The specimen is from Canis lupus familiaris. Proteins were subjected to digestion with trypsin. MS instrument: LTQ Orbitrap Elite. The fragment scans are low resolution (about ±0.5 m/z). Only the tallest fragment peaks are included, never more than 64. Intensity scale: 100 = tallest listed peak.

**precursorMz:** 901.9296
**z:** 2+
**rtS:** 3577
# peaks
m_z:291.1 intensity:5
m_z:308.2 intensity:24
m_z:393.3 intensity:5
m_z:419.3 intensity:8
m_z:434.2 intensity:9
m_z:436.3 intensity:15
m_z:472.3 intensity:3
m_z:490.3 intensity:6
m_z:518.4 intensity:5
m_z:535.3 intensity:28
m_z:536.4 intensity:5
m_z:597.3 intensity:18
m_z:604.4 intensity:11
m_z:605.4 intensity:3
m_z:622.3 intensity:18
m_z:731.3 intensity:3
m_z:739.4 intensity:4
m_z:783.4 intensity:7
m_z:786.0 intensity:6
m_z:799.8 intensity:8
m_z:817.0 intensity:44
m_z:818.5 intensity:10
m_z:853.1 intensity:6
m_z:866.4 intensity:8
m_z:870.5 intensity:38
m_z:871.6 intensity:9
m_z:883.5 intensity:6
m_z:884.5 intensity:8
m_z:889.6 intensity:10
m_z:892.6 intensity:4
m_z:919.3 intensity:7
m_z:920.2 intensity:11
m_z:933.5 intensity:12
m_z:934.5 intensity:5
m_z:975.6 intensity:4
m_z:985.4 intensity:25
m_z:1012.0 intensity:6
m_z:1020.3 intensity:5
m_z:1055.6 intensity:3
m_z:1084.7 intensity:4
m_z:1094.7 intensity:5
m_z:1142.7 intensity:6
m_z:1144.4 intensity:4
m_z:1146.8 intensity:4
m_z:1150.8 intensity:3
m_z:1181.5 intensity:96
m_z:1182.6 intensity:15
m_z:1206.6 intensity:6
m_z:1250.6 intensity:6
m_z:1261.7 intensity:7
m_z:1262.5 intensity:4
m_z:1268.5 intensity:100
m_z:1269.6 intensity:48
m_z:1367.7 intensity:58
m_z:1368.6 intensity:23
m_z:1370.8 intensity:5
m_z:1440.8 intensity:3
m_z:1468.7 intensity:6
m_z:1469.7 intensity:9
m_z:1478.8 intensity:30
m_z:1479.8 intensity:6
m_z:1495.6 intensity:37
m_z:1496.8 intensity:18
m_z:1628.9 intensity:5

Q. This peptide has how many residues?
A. Peptide length = 15 residues.

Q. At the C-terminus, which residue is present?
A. Arginine (R)

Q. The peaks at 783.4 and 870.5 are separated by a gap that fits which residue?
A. Taking the difference yields 87.1, in agreement with serine (S), residue mass 87.0.

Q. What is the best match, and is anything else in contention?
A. (cam)-LHQVSPVDSGEYVC(cam)R
Match probability: 0.85
Alternative assignments: another sequence or form, probability 0.15

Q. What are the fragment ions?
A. 291.1 (b2-17); 308.2 (b2); 419.3 (b3-17); 434.2 (y3); 436.3 (b3); 518.4 (b4-17); 535.3 (b4); 536.4 (b4 13C); 597.3 (y4); 604.4 (b5-18); 622.3 (b5); 739.4 (y13-18^2); 783.4 (y6); 817.0 (y14^2); 818.5 (b7); 870.5 (y7); 871.6 (y7 13C); 933.5 (b8); 934.5 (b8 13C); 985.4 (y8); 1181.5 (y10); 1182.6 (y10 13C); 1206.6 (b11); 1250.6 (y11-18); 1268.5 (y11); 1269.6 (y11 13C); 1367.7 (y12); 1368.6 (y12 13C); 1440.8 (a13); 1468.7 (b13); 1478.8 (y13-17); 1479.8 (y13-17 13C); 1495.6 (y13); 1496.8 (y13 13C)

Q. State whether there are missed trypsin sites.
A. No.

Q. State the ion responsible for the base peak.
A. The signal at m/z 1268.5 is annotated y11: the last 11 residues (SPVDSGEYVCR), charge 1+.